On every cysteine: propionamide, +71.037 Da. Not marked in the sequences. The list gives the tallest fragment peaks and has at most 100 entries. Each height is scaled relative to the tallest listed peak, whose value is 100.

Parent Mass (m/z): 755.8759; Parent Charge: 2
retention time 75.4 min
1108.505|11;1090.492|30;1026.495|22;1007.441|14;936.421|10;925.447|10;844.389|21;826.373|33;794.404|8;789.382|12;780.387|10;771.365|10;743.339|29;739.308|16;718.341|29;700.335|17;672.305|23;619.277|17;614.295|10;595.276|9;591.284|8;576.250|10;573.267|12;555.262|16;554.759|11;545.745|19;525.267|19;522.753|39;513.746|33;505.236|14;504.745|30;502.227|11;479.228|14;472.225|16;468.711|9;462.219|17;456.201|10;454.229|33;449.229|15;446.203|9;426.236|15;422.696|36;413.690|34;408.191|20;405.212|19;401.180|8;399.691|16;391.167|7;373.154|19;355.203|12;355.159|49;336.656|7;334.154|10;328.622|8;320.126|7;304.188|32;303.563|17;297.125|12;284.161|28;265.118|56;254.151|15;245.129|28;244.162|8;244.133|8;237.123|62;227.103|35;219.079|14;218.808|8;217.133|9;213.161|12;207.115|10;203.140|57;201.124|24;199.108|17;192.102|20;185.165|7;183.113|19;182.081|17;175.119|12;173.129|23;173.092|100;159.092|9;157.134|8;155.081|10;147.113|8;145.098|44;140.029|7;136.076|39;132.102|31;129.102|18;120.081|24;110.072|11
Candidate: YTPEQVAM(ox)ATVTAL, probability 0.99
Modifications: oxidation on M8
Explained intensity: 29%
Neutral mass: 1509.737 Da
Fragment ions:
y1 132.102
Imm-Y 136.076
y2 203.140
a2 237.123
b2 265.118
y3 304.188
int. M(ox)AT 320.126
int. AM(ox)AT 391.167
int. PEQV 454.229
int. PEQVA 525.267
a5 591.284
b5 619.277
int. PEQVAM(ox) 672.305
b6-H2O 700.335
b6 718.341
b7-H2O 771.365
b7 789.382
b8 936.421
b9 1007.441
b10-H2O 1090.492
b10 1108.505

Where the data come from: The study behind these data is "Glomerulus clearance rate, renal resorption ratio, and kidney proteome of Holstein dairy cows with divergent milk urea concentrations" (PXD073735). Origin (species): Bos taurus. The sample: strain: German Holstein; material: kidney cortex and medulla; medium: total mixed ration, 15% crude protein. Cleavage enzyme: trypsin. Instrument for these spectra: Q Exactive HF.